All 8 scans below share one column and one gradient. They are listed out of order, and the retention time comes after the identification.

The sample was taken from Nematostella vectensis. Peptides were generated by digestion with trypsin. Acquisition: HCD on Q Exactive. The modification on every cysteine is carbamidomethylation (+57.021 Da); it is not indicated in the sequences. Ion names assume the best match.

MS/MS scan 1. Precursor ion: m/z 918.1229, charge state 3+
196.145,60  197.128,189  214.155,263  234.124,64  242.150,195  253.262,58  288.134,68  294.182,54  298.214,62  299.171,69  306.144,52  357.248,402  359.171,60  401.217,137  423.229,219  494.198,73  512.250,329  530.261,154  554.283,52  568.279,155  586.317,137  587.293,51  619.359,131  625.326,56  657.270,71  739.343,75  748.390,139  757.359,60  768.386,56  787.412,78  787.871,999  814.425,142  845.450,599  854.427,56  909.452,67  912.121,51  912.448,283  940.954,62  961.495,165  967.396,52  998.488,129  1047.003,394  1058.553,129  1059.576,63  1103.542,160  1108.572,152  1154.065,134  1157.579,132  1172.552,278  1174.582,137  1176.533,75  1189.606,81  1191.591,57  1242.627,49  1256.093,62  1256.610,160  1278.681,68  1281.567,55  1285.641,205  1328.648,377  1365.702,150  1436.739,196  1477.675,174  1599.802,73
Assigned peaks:
214.155: a(2)
242.150: b(2)
288.134: int. GFT-H2O
299.171: b(3)
306.144: int. GFT
357.248: y(3)
494.198: int. PDSGH
530.261: b(5)-NH3
568.279: b(11)-H2O^2
586.317: y(5)
757.359: b(15)-H2O^2
814.425: y(7)
912.121: prec-H2O^3
912.448: prec-NH3^3
940.954: y(17)^2
961.495: y(8)
1047.003: y(19)^2
1103.542: y(20)^2
1108.572: y(9)
1154.065: y(21)^2
1278.681: y(11)
1365.702: y(12)
1436.739: y(13)
1599.802: y(14)
Possible peptides:
1) QLGFTLPDSGHYASGIFFLDNDPIK | 99%
Retention time: 130.7 min

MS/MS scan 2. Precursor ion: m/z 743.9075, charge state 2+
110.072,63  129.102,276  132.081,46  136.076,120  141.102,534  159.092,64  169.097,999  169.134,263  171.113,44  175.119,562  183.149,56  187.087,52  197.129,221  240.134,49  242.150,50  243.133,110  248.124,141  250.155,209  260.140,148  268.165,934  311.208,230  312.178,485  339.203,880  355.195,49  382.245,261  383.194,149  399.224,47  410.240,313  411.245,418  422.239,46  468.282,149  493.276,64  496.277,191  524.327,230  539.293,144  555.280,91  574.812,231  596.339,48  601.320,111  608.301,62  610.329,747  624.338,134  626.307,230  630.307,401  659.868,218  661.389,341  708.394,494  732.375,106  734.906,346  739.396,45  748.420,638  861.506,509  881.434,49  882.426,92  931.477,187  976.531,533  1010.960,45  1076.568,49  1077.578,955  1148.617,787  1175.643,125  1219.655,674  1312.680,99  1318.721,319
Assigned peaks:
110.072: imm(H)
141.102: a(2)
169.097: b(2)
169.134: int. PV-CO
171.113: int. VA
175.119: y(1)
197.129: int. PV
242.150: int. VAA
250.155: b(3)-H2O
268.165: b(3)
311.208: a(4)
312.178: y(2)
339.203: b(4)
382.245: a(5)
410.240: b(5)
411.245: y(3)
493.276: b(6)-H2O
524.327: y(4)
539.293: y(9)^2
555.280: int. PVAATD
574.812: y(10)^2
601.320: y(11)-H2O^2
608.301: b(7)-H2O
610.329: y(11)^2
626.307: b(7)
659.868: y(12)^2
661.389: y(5)
708.394: y(13)^2
734.906: prec-H2O^2
739.396: b(8)
748.420: y(6)
861.506: y(7)
976.531: y(8)
1076.568: b(11)
1077.578: y(9)
1148.617: y(10)
1175.643: b(12)
1219.655: y(11)
1318.721: y(12)
Possible peptides:
1) APVAATDISHLVHR | 99%
Retention time: 64.7 min

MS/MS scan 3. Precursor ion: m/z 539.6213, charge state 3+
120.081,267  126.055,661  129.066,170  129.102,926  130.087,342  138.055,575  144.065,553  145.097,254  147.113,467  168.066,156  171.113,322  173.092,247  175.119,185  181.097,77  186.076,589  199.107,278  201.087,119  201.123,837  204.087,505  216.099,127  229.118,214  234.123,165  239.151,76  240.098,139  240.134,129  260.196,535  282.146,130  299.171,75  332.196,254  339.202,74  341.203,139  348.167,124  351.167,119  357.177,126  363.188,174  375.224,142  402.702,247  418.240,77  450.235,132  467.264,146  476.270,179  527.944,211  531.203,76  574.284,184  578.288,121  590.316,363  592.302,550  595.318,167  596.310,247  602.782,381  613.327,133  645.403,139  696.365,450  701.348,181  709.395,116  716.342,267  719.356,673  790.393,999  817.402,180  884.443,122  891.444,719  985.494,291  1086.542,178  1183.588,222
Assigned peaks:
120.081: b(2)-H2O^2
129.102: y(1)-H2O
130.087: y(1)-NH3
147.113: y(1)
239.151: b(2)-H2O
240.134: b(2)-NH3
260.196: y(2)
339.202: b(3)-NH3
357.177: int. VEQ
375.224: y(3)
467.264: b(4)-H2O
476.270: y(4)
590.316: y(5)
595.318: b(5)-H2O
613.327: b(5)
701.348: y(6)-H2O
719.356: y(6)
790.393: y(7)
891.444: y(8)
Possible peptides:
1) QKVEQLTAENTDLK | 99%
Retention time: 51.6 min

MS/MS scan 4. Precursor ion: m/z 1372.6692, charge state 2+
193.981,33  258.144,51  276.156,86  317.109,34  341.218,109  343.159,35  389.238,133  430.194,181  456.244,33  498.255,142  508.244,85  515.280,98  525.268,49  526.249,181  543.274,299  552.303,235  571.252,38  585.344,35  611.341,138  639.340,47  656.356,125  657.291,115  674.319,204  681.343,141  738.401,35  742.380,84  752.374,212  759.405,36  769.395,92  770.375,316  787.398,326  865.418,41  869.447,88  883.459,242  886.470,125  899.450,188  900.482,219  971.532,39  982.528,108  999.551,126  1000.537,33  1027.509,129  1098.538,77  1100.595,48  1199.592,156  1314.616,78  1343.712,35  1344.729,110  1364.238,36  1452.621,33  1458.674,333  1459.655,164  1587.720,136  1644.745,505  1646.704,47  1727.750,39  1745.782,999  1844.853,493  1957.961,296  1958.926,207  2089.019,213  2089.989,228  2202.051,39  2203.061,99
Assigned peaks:
258.144: y(2)-H2O
276.156: y(2)
317.109: int. SDN
341.218: int. NLL
343.159: int. DNL
389.238: y(3)
430.194: b(4)
456.244: int. DNLL
515.280: a(5)
525.268: b(5)-H2O
526.249: b(5)-NH3
543.274: b(5)
552.303: y(4)
639.340: b(6)-NH3
656.356: b(6)
681.343: y(5)
752.374: y(6)
759.405: a(7)
769.395: b(7)-H2O
770.375: b(7)-NH3
787.398: b(7)
883.459: b(8)-NH3
899.450: y(7)
900.482: b(8)
982.528: b(9)-NH3
999.551: b(9)
1027.509: y(8)
1098.538: y(9)
1100.595: b(10)
1199.592: y(10)
1314.616: y(11)
1458.674: y(13)
1587.720: y(14)
1644.745: y(15)
1727.750: y(16)-H2O
1745.782: y(16)
1844.853: y(17)
1957.961: y(18)
2202.051: y(20)
2203.061: y(20) 13C
Possible peptides:
1) LSDNLLMLVTGESGDTAQFAEYIEK | 99%
Retention time: 145.6 min

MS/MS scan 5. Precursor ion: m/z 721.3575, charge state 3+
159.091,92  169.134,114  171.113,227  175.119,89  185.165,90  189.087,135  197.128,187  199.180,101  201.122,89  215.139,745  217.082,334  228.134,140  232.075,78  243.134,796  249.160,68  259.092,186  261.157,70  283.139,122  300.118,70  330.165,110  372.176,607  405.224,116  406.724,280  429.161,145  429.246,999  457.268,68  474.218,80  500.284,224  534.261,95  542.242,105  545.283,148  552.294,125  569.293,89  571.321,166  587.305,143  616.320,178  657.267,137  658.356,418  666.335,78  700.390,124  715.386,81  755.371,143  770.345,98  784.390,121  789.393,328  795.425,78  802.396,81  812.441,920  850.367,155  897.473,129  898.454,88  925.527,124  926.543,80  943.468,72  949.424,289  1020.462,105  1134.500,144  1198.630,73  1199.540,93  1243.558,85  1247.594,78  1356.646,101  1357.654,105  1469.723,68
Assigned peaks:
171.113: b(2)
283.139: int. PGQ
429.246: y(4)
474.218: b(5)
500.284: y(5)
569.293: b(6)-H2O
571.321: y(6)
587.305: b(6)
658.356: y(7)
784.390: b(8)-H2O
789.393: y(8)
802.396: b(8)
897.473: b(9)-H2O
898.454: b(9)-NH3
949.424: y(9)
1020.462: y(10)
1134.500: y(11)
1247.594: y(12)
1356.646: b(13)-NH3
1357.654: b(13)-NH3 13C
Possible peptides:
1) AVTDSINTLLNACMSAAPGQK | 99%
Retention time: 111.5 min

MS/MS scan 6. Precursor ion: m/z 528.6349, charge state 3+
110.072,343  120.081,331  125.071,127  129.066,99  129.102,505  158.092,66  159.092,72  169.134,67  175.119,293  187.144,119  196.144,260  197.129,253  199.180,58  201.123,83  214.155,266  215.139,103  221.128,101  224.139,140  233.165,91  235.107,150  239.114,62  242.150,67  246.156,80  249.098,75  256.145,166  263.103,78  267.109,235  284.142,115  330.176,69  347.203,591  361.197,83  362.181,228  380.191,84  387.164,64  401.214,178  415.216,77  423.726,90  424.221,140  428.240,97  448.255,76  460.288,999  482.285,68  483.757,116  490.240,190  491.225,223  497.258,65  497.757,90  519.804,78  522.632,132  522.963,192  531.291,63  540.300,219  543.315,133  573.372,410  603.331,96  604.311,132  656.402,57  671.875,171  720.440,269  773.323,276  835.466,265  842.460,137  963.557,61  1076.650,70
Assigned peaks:
110.072: imm(H)
120.081: imm(F)
158.092: y(1)-NH3
175.119: y(1)
187.144: int. IT-CO
197.129: int. IT-H2O
214.155: a(2)
215.139: int. IT
224.139: b(2)-H2O
235.107: int. DF-CO
239.114: int. HE-CO
242.150: b(2)
246.156: y(2)
249.098: int. HE-H2O
263.103: int. DF
267.109: int. HE
330.176: y(3)-NH3
347.203: y(3)
361.197: b(3)-H2O
362.181: b(3)-NH3
380.191: int. IHE
423.726: b(7)-H2O^2
424.221: b(7)-NH3^2
448.255: y(11)^3
460.288: y(4)
482.285: y(8)^2
490.240: b(4)-H2O
491.225: b(4)-NH3
497.258: b(8)-H2O^2
497.757: b(8)-NH3^2
522.632: prec-H2O^3
522.963: prec-NH3^3
573.372: y(5)
603.331: b(5)-H2O
604.311: b(5)-NH3
671.875: y(11)^2
720.440: y(6)
835.466: y(7)
963.557: y(8)
1076.650: y(9)
Possible peptides:
1) QIHEIKDFLITAR | 99%
Retention time: 75.4 min

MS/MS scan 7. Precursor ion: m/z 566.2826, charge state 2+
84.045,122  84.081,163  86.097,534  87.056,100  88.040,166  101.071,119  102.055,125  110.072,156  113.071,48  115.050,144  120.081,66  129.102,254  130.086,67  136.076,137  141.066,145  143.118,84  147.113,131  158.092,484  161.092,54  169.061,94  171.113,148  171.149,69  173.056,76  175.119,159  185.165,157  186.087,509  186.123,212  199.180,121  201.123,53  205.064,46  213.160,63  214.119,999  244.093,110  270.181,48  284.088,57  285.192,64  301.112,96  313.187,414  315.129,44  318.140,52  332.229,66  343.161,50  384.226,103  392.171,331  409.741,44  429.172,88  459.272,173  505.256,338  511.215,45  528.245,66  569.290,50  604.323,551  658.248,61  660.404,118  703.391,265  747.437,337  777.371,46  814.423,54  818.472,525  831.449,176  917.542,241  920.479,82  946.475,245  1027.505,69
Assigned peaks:
84.045: imm(Q-NH3)
86.097: imm(L/I)
87.056: a(1)
88.040: imm(D)
101.071: imm(Q)
158.092: a(2)
169.061: b(2)-NH3
175.119: y(1)
186.087: b(2)
270.181: int. VLG
284.088: b(3)-NH3
301.112: b(3)
315.129: int. ADQ
343.161: int. DQV
392.171: y(3)
429.172: b(4)
505.256: y(4)
511.215: b(5)-NH3
528.245: b(5)
604.323: y(5)
703.391: y(6)
814.423: y(7)-NH3
831.449: y(7)
946.475: y(8)
Possible peptides:
1) NADQVVLGCR | 99%
Retention time: 53.6 min

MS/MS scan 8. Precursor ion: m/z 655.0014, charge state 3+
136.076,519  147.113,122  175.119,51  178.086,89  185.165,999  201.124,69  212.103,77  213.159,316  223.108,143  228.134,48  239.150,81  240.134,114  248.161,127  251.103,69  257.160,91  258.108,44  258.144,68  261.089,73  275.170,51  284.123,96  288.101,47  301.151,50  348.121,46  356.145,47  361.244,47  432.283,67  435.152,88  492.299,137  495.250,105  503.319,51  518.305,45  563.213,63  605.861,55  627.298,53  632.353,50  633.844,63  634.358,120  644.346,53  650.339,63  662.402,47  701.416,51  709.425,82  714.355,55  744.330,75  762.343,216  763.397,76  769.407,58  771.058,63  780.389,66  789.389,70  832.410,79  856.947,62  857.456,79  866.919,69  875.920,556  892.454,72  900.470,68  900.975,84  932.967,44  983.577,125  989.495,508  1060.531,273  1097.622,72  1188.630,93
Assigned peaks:
147.113: y(1)
185.165: a(2)
201.124: int. IS
213.159: b(2)
248.161: y(2)
257.160: int. QK
258.108: int. EQ
261.089: int. ME
348.121: int. SME
356.145: int. PEE
361.244: y(3)
432.283: y(4)
435.152: int. SSME
495.250: y(9)^2
503.319: y(5)
634.358: y(6)
650.339: y(12)-NH3^2
714.355: y(13)-H2O^2
763.397: y(7)
832.410: y(15)^2
866.919: y(16)-H2O^2
875.920: y(16)^2
892.454: y(8)
989.495: y(9)
1060.531: y(10)
1188.630: y(11)
Possible peptides:
1) VISSMEQKAPEEMAALTK | 99%
Retention time: 76.5 min